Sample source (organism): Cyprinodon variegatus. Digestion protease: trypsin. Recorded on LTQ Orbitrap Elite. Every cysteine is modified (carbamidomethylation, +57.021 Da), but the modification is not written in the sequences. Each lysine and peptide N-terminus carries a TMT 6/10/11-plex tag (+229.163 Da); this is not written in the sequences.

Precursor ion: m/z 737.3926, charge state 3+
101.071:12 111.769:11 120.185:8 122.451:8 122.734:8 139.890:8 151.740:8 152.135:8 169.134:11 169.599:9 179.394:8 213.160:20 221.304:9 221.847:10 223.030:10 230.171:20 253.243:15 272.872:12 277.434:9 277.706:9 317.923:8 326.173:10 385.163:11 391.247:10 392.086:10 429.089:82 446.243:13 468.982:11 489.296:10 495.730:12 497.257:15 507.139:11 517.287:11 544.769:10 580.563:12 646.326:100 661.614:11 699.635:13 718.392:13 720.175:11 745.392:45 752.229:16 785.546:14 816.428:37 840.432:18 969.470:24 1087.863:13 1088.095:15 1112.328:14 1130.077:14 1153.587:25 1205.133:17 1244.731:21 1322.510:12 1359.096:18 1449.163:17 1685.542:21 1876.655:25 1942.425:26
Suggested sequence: SEAEVAQIALETLEGHQR
ID confidence: secure
Chemical formula: C91[13C]4H157N26[15N]O33; Theoretical neutral mass: 2209.1542 Da; Precursor mass error: +0.8 ppm; Matched intensity: 32%; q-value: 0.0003; From protein: Flotillin (A0A3Q2G6T6); Protein positions: 92-109; Measured neutral mass: 2209.156 Da
Fragment annotation: 646.326 = b4, 745.392 = b5, 816.428 = b6, 1153.587 = y10, 969.470 = y8, 230.171 = whole tag, 840.432 = y7, 497.257 = y4, 446.243 = b2, 101.071 = imm(Q), 517.287 = b3